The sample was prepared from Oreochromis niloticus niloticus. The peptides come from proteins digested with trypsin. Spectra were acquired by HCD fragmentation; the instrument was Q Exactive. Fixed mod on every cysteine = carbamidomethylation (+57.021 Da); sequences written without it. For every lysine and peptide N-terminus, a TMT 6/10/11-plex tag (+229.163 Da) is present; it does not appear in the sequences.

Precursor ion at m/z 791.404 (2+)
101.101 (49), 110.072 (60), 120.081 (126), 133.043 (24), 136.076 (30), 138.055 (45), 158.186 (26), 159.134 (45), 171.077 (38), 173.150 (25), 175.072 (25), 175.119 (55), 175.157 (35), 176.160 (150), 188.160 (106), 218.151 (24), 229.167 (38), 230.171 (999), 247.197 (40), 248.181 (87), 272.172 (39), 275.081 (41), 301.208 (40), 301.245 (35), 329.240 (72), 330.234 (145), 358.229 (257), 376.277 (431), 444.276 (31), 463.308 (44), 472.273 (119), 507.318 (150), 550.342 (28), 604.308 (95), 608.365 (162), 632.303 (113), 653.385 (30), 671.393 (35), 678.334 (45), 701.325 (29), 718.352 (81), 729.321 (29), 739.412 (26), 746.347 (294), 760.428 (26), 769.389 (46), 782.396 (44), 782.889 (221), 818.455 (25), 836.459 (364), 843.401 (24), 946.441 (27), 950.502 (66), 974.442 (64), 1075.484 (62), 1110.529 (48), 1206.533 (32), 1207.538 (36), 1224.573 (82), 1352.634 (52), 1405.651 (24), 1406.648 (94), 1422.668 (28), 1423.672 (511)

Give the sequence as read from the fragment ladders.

The precursor appears at m/z 791.404 with charge 2+; its neutral mass is 1580.793 Da.

y ions read from the C-terminal end; the starting point is water plus a proton (19.018):
y1 376.277: +357.259 = K(+229.16)
y2 507.318: +131.041 = M
y3 608.365: +101.047 = T
y4 739.412: +131.047 = M
y5 836.459: +97.047 = P
y6 950.502: +114.043 = N
y7 1110.529: +160.027 = C(+57.02)
y8 1224.573: +114.044 = N
Going from the last y ion to the whole peptide (MH+): 357.23 = Q with the terminal +229.16

The b series goes from the N-terminus, and its starting value is a proton (1.007):
b1 358.229: +357.222 = Q with the terminal +229.16
b2 472.273: +114.044 = N
b3 632.303: +160.030 = C(+57.02)
b4 746.347: +114.044 = N
b5 843.401: +97.054 = P
b6 974.442: +131.041 = M
b7 1075.484: +101.042 = T
b8 1206.533: +131.049 = M
Between the last b ion and the whole peptide (MH+ - H2O): 357.26 = K(+229.16)

Peptide: QNCNPMTMK | calculated mass: 1580.788 Da.

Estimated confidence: very strong, 99%
What each peak is:
immonium C(cam)	133.043
whole tag	230.171
internal-NC	275.081
a_1	330.234
b_1	358.229
y_1	376.277
a_2	444.276
b_2	472.273
y_2	507.318
a_3	604.308
y_3	608.365
b_3	632.303
a_4	718.352
b_4-NH3	729.321
y_4	739.412
b_4	746.347
precursor-H2O(2+)	782.396
precursor-NH3(2+)	782.889
y_5-H2O	818.455
y_5	836.459
b_5	843.401
a_6	946.441
y_6	950.502
b_6	974.442
b_7	1075.484
y_7	1110.529
b_8	1206.533
b_8 13C	1207.538
y_8	1224.573